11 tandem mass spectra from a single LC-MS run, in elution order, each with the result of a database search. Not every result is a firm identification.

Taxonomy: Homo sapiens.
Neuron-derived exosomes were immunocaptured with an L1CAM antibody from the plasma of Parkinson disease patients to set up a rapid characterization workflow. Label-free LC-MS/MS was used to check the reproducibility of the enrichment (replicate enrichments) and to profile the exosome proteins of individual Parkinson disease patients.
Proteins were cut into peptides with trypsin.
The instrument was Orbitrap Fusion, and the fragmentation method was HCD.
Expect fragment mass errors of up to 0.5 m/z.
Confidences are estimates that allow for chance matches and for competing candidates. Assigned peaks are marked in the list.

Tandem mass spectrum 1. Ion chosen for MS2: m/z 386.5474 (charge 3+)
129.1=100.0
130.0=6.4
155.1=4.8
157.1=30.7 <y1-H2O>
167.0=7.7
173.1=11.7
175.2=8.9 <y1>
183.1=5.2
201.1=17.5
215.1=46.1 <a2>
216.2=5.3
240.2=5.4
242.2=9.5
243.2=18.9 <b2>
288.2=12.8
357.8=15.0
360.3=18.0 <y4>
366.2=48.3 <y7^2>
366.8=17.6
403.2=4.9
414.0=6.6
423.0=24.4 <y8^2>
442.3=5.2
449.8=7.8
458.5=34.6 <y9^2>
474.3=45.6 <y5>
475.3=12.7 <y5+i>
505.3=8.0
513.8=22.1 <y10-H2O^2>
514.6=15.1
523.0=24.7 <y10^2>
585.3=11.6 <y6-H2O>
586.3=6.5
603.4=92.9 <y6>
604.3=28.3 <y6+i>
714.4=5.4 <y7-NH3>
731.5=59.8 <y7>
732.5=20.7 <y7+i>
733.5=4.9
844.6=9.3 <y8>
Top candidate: LEALKENGGAR (confidence 90%)
Precursor error: +0.3 ppm; Order not shown by the fragments: G8-A10

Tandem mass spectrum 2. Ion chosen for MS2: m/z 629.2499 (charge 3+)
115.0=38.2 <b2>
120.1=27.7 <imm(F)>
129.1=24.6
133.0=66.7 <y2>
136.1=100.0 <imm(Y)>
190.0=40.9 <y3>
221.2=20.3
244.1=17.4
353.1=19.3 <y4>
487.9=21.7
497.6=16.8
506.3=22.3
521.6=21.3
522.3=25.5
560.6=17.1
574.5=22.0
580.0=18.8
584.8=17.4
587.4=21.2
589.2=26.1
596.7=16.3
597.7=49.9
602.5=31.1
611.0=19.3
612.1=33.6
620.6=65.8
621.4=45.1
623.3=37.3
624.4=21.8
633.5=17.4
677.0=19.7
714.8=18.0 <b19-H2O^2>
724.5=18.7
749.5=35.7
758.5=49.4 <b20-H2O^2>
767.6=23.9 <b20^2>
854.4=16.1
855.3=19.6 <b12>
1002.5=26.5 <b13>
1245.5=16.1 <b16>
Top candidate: GGSGGSHGGGSGFGGESGGSYGGG (confidence 90%)
Precursor error: +1.0 ppm; Organism: Homo sapiens; Order not shown by the fragments: S3-G12, G14-E16, S17-S20

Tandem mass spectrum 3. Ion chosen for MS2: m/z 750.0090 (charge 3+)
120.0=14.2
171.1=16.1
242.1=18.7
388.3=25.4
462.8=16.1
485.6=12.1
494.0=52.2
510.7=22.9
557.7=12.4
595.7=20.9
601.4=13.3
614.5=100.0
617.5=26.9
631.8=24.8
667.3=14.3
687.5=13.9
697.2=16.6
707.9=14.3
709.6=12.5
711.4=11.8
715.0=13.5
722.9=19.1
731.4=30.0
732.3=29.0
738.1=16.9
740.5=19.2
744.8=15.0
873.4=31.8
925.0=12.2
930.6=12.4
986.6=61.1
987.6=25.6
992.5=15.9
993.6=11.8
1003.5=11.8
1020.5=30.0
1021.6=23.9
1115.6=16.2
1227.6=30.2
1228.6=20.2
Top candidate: not identified

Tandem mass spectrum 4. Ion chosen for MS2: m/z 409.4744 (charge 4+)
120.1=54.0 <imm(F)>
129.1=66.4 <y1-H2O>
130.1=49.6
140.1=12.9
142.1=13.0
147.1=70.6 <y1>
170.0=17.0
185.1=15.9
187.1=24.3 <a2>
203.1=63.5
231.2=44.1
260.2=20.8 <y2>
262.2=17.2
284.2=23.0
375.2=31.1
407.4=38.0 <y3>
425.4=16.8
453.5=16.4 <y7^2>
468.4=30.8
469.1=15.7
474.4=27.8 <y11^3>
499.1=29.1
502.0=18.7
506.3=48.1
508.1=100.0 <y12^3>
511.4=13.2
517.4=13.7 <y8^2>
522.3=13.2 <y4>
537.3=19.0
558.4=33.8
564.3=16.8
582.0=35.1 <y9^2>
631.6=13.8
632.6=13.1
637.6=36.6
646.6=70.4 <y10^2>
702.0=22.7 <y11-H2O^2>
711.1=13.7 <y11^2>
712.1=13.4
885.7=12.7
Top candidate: LTEEEKNRLN(+0.98)FLK (confidence 90%); or LTEEEKN(+0.98)RLNFLK (confidence 10%)
Localization is not certain.
Precursor error: +0.6 ppm; Organism: Bos taurus; Order not shown by the fragments: N7-L9

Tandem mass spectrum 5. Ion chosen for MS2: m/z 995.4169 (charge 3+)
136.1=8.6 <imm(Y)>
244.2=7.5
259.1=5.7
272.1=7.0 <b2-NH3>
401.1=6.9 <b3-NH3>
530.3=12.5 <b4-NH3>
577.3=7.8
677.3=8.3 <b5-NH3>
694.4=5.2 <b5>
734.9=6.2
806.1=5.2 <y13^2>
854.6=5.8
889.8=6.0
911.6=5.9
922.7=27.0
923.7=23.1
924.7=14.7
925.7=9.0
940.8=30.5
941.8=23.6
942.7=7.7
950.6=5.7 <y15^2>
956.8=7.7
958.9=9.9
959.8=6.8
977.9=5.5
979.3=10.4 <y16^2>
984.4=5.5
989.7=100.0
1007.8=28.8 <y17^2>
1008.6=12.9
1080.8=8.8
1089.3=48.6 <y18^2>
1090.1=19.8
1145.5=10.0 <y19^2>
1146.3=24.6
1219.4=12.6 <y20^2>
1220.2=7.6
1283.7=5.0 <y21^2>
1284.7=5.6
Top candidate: QC(+57.02)EEFIYGGC(+57.02)EGNQNRFESLEEC(+57.02)K as its M+1 isotope (confidence 85%)
Organism: Homo sapiens; Order not shown by the fragments: Q1-E3, C10-E11, G12-K24

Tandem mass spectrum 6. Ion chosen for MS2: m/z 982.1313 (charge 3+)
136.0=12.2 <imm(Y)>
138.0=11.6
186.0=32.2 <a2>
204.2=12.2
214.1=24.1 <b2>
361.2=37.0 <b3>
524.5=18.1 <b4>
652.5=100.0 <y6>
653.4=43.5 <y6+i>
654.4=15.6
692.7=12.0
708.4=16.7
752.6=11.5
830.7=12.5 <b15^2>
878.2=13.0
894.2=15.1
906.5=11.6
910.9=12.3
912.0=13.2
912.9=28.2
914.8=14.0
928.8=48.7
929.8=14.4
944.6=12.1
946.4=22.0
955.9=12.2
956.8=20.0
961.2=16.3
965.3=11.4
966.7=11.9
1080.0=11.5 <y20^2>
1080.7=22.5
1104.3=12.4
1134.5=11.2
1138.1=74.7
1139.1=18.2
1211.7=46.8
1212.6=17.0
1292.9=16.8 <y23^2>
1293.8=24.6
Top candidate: NVM(+15.99)YFN(+0.98)GNSDASTIKENQFDPPIVAR (confidence 40%); or NVM(+15.99)YFNGNSDASTIKEN(+0.98)QFDPPIVAR (confidence 20%); or NVM(+15.99)YFNGNSDASTIKENQ(+0.98)FDPPIVAR (confidence 15%); or NVM(+15.99)YFNGN(+0.98)SDASTIKENQFDPPIVAR (confidence 5%)
Localization is not certain.
Organism: Homo sapiens

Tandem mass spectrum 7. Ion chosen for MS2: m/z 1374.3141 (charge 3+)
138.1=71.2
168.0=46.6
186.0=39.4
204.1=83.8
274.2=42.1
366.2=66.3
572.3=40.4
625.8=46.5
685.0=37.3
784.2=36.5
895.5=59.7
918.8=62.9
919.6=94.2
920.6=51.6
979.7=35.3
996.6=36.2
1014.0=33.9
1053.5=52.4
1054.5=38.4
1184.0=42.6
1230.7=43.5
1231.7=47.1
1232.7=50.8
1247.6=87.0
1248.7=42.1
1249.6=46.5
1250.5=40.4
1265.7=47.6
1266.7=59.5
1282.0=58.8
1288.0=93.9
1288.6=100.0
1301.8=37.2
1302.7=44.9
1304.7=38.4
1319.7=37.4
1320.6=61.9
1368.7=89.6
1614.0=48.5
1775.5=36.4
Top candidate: no peptide assigned

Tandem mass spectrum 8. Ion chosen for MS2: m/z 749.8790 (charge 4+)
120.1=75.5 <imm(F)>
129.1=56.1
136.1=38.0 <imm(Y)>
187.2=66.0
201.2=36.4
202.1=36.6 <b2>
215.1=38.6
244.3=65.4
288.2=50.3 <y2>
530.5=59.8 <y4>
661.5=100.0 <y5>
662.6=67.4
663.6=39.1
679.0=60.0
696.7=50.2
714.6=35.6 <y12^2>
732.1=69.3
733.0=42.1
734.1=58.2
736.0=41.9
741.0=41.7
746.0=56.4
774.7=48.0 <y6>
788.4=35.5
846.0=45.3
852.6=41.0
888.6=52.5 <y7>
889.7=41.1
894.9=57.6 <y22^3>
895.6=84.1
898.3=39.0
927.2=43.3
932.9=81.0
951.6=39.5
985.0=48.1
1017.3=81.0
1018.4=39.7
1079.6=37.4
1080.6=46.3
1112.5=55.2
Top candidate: NSLFEYQKNNKDSHSLTTNIMEILR as its M+1 isotope (confidence 70%)

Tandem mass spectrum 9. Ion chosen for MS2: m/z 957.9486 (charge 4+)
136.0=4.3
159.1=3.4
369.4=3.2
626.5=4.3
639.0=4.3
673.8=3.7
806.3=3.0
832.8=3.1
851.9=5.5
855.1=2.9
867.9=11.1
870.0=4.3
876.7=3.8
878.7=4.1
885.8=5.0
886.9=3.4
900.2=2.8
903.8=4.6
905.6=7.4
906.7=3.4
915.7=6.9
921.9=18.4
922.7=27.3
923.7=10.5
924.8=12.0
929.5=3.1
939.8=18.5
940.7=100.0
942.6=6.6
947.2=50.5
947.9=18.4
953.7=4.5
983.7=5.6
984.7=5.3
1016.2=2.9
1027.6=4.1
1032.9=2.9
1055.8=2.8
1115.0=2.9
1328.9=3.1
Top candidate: unknown

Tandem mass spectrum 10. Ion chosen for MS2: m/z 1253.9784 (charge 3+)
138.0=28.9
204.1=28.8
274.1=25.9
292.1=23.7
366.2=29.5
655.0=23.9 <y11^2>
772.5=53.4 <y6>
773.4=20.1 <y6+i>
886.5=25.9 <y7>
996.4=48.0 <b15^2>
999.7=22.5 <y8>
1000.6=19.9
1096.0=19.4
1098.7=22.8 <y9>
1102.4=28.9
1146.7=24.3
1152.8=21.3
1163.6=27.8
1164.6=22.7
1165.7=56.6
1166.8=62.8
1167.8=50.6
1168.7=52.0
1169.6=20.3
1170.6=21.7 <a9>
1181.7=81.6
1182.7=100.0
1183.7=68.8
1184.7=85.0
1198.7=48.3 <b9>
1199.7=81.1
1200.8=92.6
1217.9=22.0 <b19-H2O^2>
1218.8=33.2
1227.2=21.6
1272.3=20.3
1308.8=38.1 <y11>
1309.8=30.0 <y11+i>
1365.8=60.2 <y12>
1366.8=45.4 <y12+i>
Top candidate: EINQFYQKFPQYLQYLYQGPIVLNPWDQVK (confidence 90%)
Precursor error: -0.1 ppm; Organism: Bos taurus; Order not shown by the fragments: E1-F9, P10-Y15, L16-Q18, P20-I21, P25-K30

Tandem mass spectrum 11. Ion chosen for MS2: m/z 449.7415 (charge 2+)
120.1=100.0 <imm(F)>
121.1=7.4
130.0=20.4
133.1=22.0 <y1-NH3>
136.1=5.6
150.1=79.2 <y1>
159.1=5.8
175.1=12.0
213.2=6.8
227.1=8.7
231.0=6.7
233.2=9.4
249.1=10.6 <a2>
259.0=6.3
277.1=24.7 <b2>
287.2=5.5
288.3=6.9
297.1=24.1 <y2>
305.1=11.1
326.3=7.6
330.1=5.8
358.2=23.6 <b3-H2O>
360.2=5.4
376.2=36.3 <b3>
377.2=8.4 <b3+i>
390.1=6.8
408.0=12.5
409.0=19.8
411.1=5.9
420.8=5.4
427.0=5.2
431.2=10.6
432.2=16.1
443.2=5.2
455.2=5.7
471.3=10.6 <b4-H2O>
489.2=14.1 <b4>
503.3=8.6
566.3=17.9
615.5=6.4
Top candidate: EFVLLFM (confidence 99%)
Precursor error: +1.6 ppm; Organism: Homo sapiens; Order not shown by the fragments: E1-F2